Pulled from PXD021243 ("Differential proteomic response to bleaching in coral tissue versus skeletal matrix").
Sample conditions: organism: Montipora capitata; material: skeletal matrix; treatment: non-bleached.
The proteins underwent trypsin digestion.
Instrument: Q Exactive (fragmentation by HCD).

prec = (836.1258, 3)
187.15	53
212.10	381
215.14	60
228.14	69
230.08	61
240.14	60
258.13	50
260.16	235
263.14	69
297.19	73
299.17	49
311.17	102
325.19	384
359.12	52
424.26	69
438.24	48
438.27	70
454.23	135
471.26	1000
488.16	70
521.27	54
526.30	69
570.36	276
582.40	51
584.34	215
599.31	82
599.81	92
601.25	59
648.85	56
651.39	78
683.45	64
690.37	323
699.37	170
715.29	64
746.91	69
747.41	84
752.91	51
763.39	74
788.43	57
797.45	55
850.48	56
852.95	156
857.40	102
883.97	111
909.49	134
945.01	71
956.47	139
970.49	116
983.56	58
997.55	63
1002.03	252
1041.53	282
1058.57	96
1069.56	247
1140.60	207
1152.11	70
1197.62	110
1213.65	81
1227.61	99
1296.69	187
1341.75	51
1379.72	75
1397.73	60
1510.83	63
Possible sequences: {"NDEELNKLLGGITIAQGGVLPNIQ": 0.99}
Modifications: none
Molecular formula: C109H184N30O37
Calculated monoisotopic mass: 2505.3439 Da
Intensity explained: 59%
Cleavages seen: 15 of 23
Precursor neutral mass: 2505.356 Da
Fragment annotation:
internal-IT-CO: 187.15
internal-PN: 212.10
internal-IT: 215.14
internal-LN: 228.14
b2: 230.08
y2: 260.16
internal-LPN: 325.19
b3: 359.12
internal-VLPN: 424.26
internal-LPNI: 438.27
y4-NH3: 454.23
y4: 471.26
b4: 488.16
y5: 584.34
b5: 601.25
b12^2+: 648.85
b13-H2O^2+: 690.37
b13^2+: 699.37
b6: 715.29
b14-H2O^2+: 746.91
b14-H2O^2+ iso1: 747.41
y8: 797.45
b17^2+: 883.97
b8: 956.47
b21-NH3^2+: 1058.57
b9: 1069.56
b12: 1296.69
b13-H2O: 1379.72
b13: 1397.73
b14: 1510.83